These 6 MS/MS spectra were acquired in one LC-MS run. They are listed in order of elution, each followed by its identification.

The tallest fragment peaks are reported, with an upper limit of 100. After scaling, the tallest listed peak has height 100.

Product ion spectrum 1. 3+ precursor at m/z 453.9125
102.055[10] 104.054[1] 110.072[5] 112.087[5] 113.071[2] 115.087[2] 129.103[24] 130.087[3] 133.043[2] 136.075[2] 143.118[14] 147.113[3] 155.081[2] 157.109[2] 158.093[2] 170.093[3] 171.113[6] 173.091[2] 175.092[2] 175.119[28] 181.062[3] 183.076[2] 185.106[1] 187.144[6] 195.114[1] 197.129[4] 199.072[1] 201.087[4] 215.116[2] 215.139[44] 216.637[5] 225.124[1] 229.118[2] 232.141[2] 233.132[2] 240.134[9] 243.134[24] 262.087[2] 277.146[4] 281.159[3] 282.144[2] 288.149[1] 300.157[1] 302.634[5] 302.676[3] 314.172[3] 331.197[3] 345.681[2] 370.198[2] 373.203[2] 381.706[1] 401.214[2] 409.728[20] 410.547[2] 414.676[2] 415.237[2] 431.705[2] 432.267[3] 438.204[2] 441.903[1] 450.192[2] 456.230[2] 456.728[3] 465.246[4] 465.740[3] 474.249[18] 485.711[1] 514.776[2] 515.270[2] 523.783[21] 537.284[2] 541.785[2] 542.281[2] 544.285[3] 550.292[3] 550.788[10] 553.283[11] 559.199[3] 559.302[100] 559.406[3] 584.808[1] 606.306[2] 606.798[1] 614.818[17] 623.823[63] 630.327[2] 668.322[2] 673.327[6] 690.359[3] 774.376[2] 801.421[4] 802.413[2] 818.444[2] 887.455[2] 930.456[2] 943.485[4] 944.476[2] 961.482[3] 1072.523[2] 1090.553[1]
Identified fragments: 175.119 = y1+ +R, 432.267 = y3+ +TR, 216.637 = y3++, 281.159 = y4++ +E, 690.359 = y5+ +E, 345.681 = y5++, 818.444 = y6+ +K, 409.728 = y6++, 474.249 = y7++ +E, 523.783 = y8++ +V, 559.302 = y9++ +A, 373.203 = y9+++, 623.823 = y10++ +E, 243.134 = b2+ +LE, 314.172 = b3+ +A, 542.281 = b5+ +VE, 157.109 = y1-H2O+, 158.093 = y1-NH3+, 415.237 = y3-NH3+, 544.285 = y4-NH3+, 673.327 = y5-NH3+, 801.421 = y6-NH3+, 401.214 = y6-NH3++, 465.246 = y7-H2O++, 465.740 = y7-NH3++, 514.776 = y8-H2O++, 515.270 = y8-NH3++, 550.292 = y9-H2O++, 550.788 = y9-NH3++, 614.818 = y10-H2O++, 225.124 = b2-H2O+, 215.139 = a2+, 143.118 = internal AV-CO, 171.113 = internal AV, 173.091 = internal EA-CO, 183.076 = internal EA-H2O, 201.087 = internal EA, 229.118 = internal VE, 282.144 = internal EAV-H2O, 300.157 = internal EAV, 102.055 = immonium E, 112.087 = immonium R-NH3
Potential peptides:
- LEAVEKEETRR: confident, 99%
Precursor mass error: +0.2 ppm | Intensity explained: 73% | Observed mass: 1358.716 Da

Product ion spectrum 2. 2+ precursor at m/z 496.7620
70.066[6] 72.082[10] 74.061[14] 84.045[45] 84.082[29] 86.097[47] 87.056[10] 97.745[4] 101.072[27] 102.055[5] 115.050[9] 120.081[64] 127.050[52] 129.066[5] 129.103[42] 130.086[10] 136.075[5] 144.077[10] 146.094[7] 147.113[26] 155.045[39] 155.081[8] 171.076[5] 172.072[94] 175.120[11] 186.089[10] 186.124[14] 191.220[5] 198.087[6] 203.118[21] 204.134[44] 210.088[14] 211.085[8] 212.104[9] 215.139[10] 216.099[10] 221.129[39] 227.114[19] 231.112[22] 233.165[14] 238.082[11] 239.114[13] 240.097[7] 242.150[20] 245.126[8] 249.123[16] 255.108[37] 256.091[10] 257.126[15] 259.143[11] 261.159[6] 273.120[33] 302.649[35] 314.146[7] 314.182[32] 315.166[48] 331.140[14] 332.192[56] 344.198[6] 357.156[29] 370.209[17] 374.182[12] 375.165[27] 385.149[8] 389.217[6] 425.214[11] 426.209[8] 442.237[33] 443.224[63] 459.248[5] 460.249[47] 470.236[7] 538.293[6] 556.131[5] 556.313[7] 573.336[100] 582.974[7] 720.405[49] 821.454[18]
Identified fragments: 147.113 = y1+ +K, 204.134 = y2+ +G, 332.192 = y3+ +Q, 460.249 = y4+ +Q, 573.336 = y5+ +L, 720.405 = y6+ +F, 821.454 = y7+ +T, 172.072 = b2+ +GN, 273.120 = b3+ +T, 129.103 = y1-H2O+, 130.086 = y1-NH3+, 186.124 = y2-H2O+, 314.182 = y3-H2O+, 315.166 = y3-NH3+, 443.224 = y4-NH3+, 556.313 = y5-NH3+, 459.248 = y8-H2O++, 155.045 = b2-NH3+, 255.108 = b3-H2O+, 256.091 = b3-NH3+, 144.077 = a2+, 245.126 = a3+, 186.089 = internal QG, 198.087 = internal NT-H2O, 216.099 = internal NT, 221.129 = internal TF-CO, 231.112 = internal TF-H2O, 233.165 = internal FL-CO, 242.150 = internal LQ, 249.123 = internal TF, 257.126 = internal QQ, 261.159 = internal FL, 314.146 = internal QQG, 370.209 = internal LQQ, 389.217 = internal FLQ, 74.061 = immonium T, 84.045 = immonium Q-NH3, 84.082 = immonium K-NH3, 86.097 = immonium L/I, 87.056 = immonium N, 101.072 = immonium Q, 120.081 = immonium F
Potential peptides:
- GNTFLQQGK: confident, 99%
Precursor mass error: +0.8 ppm | Intensity explained: 72% | Observed mass: 991.509 Da

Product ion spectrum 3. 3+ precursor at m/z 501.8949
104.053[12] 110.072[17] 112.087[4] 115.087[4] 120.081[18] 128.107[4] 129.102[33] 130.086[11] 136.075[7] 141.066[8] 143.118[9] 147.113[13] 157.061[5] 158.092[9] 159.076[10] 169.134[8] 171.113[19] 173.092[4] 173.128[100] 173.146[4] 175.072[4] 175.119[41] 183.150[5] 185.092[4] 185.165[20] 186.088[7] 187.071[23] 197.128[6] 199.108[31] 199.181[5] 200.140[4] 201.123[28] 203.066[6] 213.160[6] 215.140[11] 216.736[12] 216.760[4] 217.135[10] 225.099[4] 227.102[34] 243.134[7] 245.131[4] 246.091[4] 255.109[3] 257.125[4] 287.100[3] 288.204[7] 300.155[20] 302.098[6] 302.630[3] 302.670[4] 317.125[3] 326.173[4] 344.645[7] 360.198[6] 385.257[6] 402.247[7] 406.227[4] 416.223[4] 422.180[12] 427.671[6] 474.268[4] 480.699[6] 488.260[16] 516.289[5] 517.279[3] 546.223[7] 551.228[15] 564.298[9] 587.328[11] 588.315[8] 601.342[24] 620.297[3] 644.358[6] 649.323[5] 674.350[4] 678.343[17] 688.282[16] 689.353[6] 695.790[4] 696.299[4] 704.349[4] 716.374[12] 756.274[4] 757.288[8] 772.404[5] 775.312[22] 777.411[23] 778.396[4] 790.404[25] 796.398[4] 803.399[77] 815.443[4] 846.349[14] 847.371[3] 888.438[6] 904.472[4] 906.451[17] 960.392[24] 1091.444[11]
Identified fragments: 175.119 = y1+ +R, 422.180 = y3+ +SC(+57.02), 551.228 = y4+ +E, 688.282 = y5+ +H, 344.645 = y5++, 775.312 = y6+ +S, 846.349 = y7+ +A, 960.392 = y8+ +N, 480.699 = y8++, 1091.444 = y9+ +M, 546.223 = y9++, 695.790 = y12++ +GEL, 171.113 = b2+ +LG, 300.155 = b3+ +E, 158.092 = y1-NH3+, 143.118 = a2+, 317.125 = internal MNA, 104.053 = immonium M, 110.072 = immonium H, 112.087 = immonium R-NH3
Potential peptides:
- LGELMNASHESC(+57.02)R: confident, 99%
Precursor mass error: +1.5 ppm | Intensity explained: 24% | Observed mass: 1502.663 Da

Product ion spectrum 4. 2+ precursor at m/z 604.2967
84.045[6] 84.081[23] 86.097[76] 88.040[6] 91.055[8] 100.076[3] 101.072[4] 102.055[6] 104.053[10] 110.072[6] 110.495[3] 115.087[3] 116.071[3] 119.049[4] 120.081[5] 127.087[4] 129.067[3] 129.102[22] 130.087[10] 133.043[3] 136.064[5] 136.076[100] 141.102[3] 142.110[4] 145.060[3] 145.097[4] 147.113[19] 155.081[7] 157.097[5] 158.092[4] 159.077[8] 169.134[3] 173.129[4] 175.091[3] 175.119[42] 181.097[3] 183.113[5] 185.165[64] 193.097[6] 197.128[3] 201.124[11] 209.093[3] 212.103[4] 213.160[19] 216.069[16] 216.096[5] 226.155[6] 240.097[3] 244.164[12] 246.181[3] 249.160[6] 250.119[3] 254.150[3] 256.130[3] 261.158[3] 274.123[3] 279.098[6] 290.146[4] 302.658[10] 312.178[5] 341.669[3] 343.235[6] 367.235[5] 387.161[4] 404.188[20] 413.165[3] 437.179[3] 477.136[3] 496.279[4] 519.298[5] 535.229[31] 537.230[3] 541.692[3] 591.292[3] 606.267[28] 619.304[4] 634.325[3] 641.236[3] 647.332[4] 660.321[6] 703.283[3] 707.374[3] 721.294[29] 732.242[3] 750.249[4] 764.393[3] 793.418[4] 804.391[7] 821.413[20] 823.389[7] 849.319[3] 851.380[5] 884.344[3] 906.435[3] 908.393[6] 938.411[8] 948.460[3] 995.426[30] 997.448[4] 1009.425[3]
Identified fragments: 147.113 = y1+ +K, 246.181 = y2+ +V, 519.298 = y4+ +C(+57.02)L, 634.325 = y5+ +D, 851.380 = y7+ +GC(+57.02), 908.393 = y8+ +G, 995.426 = y9+ +S, 213.160 = b2+ +IV, 849.319 = b8+, 129.102 = y1-H2O+, 130.087 = y1-NH3+, 185.165 = a2+, 84.081 = immonium K-NH3, 86.097 = immonium L/I, 88.040 = immonium D, 133.043 = immonium C(cam)
Potential peptides:
- IVSGGC(+57.02)DC(+57.02)LVK: confident, 99%
Precursor mass error: +4.3 ppm | Intensity explained: 32% | Observed mass: 1206.579 Da

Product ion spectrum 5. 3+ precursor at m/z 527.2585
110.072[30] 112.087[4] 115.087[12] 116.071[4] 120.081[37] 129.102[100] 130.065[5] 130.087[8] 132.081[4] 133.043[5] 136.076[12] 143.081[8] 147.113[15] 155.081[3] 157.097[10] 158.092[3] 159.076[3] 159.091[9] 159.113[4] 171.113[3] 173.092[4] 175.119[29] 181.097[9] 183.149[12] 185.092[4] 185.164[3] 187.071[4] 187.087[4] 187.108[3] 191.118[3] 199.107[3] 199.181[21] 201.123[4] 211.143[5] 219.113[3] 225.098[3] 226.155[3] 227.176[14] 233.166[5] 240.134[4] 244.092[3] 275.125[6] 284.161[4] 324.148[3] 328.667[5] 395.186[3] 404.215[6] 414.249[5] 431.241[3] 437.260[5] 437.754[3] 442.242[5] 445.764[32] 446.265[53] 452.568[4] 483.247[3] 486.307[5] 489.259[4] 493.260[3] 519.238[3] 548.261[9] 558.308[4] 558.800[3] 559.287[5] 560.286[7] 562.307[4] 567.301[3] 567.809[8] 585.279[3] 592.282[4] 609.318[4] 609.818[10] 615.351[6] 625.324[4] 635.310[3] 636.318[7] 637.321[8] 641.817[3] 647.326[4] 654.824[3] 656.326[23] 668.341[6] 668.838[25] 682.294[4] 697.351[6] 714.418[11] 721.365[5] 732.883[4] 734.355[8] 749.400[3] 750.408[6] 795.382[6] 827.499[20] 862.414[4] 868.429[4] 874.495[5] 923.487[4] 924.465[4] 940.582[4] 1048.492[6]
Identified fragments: 147.113 = y1+ +K, 404.215 = y4+ +AGE, 519.238 = y5+ +D, 682.294 = y6+ +Y, 795.382 = y7+ +L, 923.487 = y8+ +K, 654.824 = y12++, 143.081 = b2+ +AA, 129.102 = y1-H2O+, 130.087 = y1-NH3+, 115.087 = a2+, 136.076 = immonium Y
Potential peptides:
- AAEADAQKLYDAGEK: probable, 90%
Precursor mass error: +0.7 ppm | Intensity explained: 22% | Observed mass: 1578.754 Da

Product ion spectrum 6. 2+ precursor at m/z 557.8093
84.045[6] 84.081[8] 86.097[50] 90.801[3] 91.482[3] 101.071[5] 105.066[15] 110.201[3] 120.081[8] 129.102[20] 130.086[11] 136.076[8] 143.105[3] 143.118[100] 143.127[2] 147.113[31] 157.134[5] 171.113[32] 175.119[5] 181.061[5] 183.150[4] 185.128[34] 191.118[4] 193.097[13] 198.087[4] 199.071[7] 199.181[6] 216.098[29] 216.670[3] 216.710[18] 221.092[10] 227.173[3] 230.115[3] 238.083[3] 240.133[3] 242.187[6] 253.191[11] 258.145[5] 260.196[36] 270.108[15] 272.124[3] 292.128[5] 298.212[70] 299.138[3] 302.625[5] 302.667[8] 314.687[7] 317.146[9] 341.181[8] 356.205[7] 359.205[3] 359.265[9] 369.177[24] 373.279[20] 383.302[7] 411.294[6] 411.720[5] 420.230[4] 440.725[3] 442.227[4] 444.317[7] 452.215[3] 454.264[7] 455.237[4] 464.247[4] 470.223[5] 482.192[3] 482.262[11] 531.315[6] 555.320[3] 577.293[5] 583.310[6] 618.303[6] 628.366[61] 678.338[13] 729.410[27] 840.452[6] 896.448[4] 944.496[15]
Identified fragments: 147.113 = y1+ +K, 260.196 = y2+ +I, 359.265 = y3+ +V, 531.315 = y5+ +GD, 628.366 = y6+ +P, 314.687 = y6++, 729.410 = y7+ +T, 944.496 = y9+ +SQ, 171.113 = b2+ +GI, 258.145 = b3+ +S, 129.102 = y1-H2O+, 130.086 = y1-NH3+, 242.187 = y2-H2O+, 356.205 = y7-H2O++, 840.452 = y8-NH3+, 420.230 = y8-H2O++, 464.247 = y9-NH3++, 240.133 = b3-H2O+, 369.177 = b4-NH3+, 470.223 = b5-NH3+, 143.118 = a2+, 198.087 = internal SQ-H2O, 216.098 = internal SQ, 230.115 = internal QT, 270.108 = internal PGD, 272.124 = internal GDV, 317.146 = internal SQT, 482.262 = internal PGDVI, 84.045 = immonium Q-NH3, 84.081 = immonium K-NH3, 86.097 = immonium L/I, 101.071 = immonium Q
Potential peptides:
- GISQTPGDVIK: confident, 99%
Precursor mass error: +0.9 ppm | Intensity explained: 59% | Observed mass: 1113.604 Da

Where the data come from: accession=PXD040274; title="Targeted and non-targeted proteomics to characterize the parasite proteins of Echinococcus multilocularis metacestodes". Organism of origin: Echinococcus multilocularis. Sample conditions: material: metacestode vesicle tissue; method: nanoLC C18, Q Exactive, data-dependent label-free. The enzyme used for digestion was trypsin. Note that fragmentation was by HCD.